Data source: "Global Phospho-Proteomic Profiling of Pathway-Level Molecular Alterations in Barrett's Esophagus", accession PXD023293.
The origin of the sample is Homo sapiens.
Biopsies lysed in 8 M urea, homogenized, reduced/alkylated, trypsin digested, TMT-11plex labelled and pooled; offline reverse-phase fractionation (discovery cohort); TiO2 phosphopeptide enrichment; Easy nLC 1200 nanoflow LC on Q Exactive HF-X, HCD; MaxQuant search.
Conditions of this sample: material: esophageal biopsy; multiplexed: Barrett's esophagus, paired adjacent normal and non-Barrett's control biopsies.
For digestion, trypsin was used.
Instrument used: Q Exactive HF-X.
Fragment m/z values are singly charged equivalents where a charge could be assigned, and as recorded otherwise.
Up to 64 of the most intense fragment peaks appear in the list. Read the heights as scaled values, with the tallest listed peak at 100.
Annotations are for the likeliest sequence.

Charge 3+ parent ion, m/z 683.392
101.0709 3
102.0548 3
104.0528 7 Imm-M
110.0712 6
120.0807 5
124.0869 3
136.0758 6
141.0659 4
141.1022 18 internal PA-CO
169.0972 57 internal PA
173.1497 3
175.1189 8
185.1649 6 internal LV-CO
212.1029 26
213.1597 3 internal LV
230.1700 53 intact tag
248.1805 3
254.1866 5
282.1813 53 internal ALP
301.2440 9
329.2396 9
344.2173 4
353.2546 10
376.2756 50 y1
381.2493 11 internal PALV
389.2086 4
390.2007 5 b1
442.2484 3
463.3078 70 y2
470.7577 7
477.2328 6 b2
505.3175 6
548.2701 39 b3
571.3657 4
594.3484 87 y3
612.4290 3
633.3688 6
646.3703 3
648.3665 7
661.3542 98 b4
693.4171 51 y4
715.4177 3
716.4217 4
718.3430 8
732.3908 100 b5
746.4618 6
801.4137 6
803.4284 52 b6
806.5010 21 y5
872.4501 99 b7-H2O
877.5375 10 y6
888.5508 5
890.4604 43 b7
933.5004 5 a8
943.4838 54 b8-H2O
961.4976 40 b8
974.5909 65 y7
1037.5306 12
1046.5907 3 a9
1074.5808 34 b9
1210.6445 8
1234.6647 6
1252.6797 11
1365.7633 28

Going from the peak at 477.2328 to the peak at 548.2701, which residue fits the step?
The difference is 71.0373, which corresponds to alanine (A), residue mass 71.0371.

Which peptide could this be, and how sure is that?
  (tmt)-C(cam)SALAASALPALVMSK(tmt) [99%]